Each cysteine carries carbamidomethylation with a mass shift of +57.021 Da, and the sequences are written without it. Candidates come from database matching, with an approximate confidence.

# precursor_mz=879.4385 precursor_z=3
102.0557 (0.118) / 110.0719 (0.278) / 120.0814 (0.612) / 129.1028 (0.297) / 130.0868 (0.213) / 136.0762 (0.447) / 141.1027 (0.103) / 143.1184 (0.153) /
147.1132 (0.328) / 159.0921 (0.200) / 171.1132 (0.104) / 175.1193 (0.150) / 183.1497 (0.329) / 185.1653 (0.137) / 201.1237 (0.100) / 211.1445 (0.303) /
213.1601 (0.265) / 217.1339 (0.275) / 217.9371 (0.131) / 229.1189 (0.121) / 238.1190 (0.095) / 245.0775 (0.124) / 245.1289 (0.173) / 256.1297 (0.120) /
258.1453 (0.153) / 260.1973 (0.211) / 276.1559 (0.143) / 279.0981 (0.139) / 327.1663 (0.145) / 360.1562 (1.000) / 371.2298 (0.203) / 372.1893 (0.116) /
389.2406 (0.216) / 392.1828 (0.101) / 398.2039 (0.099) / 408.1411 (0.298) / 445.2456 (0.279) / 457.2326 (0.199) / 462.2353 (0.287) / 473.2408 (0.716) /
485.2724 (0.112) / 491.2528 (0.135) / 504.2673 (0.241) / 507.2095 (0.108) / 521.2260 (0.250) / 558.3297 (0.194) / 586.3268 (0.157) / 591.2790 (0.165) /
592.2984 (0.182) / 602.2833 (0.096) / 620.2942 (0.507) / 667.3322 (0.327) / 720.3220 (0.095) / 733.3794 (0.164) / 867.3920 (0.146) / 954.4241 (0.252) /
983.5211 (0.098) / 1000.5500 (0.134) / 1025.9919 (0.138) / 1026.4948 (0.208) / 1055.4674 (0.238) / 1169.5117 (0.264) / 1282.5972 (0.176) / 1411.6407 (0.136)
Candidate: IPFDLPSAAAK(gg)ELNTSFEEWEK - almost certain
Modifications: a diglycine remnant of ubiquitin on K11
Formula: C120H178N28O39
Precursor error: +5.0 ppm
Intensity explained: 56%
Bond coverage: 15 of 21
Protein: DNA annealing helicase and endonuclease ZRANB3 (ZRANB3, Q5FWF4)
Precursor neutral mass: 2635.294 Da
Order taken from the database: I1-P2, F3-D4, P6-A10
Labelled peaks: 147.1132 y1, 276.1559 y2, 462.2353 y3, 591.2790 y4, 720.3220 y5, 867.3920 y6, 954.4241 y7, 1055.4674 y8, 1169.5117 y9, 1282.5972 y10, 1411.6407 y11, 1025.9919 y17^2, 211.1445 b2, 473.2408 b4, 586.3268 b5, 983.5211 b10, 129.1028 y1-H2O, 130.0868 y1-NH3, 258.1453 y2-H2O, 183.1497 a2, 445.2456 a4, 558.3297 a5, 238.1190 int(PSA-H2O), 256.1297 int(PSA), 327.1663 int(PSAA), 360.1562 int(PFD), 398.2039 int(PSAAA), 485.2724 int(K(gg)EL), 102.0557 immonium E, 120.0814 immonium F, 159.0921 immonium W, 1026.4948 y17^2 iso1

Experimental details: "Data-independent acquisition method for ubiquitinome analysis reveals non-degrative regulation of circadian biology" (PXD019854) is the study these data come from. Sample: Homo sapiens. Recorded for this sample: strain: U2OS; material: cells; treatment: MG132 (proteasome inhibitor); dose: 10 µM; time: 4 h; medium: DMEM with 10% fetal bovine serum; extract: diGly (K-ε-GG) antibody enrichment; fraction: pool P1. Digestion protease: trypsin. The mass spectrometer used was Q Exactive, with HCD as the fragmentation method.